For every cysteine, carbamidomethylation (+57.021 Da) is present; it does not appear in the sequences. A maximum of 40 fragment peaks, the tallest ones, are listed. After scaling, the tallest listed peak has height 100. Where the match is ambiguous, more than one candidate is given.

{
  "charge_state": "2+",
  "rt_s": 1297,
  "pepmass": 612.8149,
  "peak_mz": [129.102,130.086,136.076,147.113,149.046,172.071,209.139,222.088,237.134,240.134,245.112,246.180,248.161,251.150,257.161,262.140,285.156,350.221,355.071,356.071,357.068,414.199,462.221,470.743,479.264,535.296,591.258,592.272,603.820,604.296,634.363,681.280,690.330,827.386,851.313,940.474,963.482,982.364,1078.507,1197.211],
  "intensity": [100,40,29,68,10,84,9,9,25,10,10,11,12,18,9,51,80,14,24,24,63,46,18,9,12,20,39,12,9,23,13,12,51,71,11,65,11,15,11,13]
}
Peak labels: 129.10 y1-H2O; 130.09 y1-NH3; 147.11 y1; 172.07 b2; 209.14 HV-CO internal; 237.13 HV internal; 245.11 y2-NH3; 251.15 LH internal; 257.16 a3; 262.14 y2; 285.16 b3; 350.22 LHV internal; 414.20 y7^2; 462.22 y4; 470.74 y8^2; 479.26 LHVE internal; 535.30 b5; 591.26 y5; 603.82 precursor-H2O^2; 604.30 precursor-NH3^2; 634.36 b6; 690.33 y6; 827.39 y7; 940.47 y8; 963.48 b9; 1078.51 b10
Possible sequences: {"NGILHVEAEDK": 0.99}
Mods: none
Chemical formula: C52H85N15O19
Precursor error: +0.5 ppm
Explained intensity: 78%
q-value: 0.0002
Precursor neutral mass: 1223.615 Da
Order not fixed by the main ion series: N1-G2, A8-E9

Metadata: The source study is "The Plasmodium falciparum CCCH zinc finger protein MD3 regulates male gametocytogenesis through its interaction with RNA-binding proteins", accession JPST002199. Experimental condition: organism: Plasmodium falciparum. Protein cleavage by trypsin. The fragmentation method was HCD.